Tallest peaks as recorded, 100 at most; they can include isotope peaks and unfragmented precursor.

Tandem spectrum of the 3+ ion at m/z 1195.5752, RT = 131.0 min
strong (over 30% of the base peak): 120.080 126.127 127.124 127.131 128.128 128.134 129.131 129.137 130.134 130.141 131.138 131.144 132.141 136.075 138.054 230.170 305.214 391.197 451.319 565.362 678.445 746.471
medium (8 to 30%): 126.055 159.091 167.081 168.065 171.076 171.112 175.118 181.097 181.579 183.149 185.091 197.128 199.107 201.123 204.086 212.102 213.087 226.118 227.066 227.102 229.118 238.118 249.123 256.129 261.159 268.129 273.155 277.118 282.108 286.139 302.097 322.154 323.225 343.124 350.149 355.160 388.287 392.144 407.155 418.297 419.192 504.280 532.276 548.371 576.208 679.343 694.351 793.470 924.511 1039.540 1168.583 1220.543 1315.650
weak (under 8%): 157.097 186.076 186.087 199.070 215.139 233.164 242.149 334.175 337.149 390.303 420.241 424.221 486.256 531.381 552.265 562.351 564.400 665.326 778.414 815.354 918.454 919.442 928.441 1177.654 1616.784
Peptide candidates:
1. EDGLPTGYLFVWYQDPSTSLFEDMDLNK(tmtpro) (90%)
Molecular formula: C158[13C]7H239N33[15N]2O52S
Error: +0.2 ppm
Intensity explained: 69%
Backbone bonds with an ion: 9 of 27
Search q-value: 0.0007
Protein: Peptidyl-prolyl cis-trans isomerase FKBP10 (Fkbp10, Q61576)
Protein positions: 485-512
Protein's organism: Mus musculus
Observed mass: 3583.704 Da
Ions assigned: 127.13 tag reporter, 126.13 tag reporter, 451.32 y1, 128.13 tag reporter, 130.14 tag reporter, 129.13 tag reporter, 128.13 tag reporter, 127.12 tag reporter, 129.14 tag reporter, 130.13 tag reporter, 131.14 tag reporter, 131.14 tag reporter, 565.36 y2, 132.14 tag reporter, 305.21 whole tag, 120.08 immonium F, 678.45 y3, 136.08 immonium Y, 793.47 y4, 159.09 immonium W, 419.19 internal PTGY, 532.28 internal PTGYL, 679.34 internal PTGYLF, 256.13 internal PTG, 1315.65 y8, 227.07 b2-H2O, 924.51 y5, 1168.58 y7, 302.10 b3, 407.16 internal YQD, 238.12 internal PTG-H2O, 1039.54 y6, 392.14 internal FED, 286.14 internal DGL, 334.18 internal GYL, 928.44 b9-H2O, 424.22 internal YLF, 815.35 b8-H2O, 486.26 internal PSTSL

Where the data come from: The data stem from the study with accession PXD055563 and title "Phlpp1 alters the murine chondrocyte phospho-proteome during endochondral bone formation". This sample is of Mus musculus origin. Sample details: material: chondrocytes; extract: total protein (unenriched); fraction: 02. Cleaved with trypsin. Spectrometer: Orbitrap Fusion Lumos.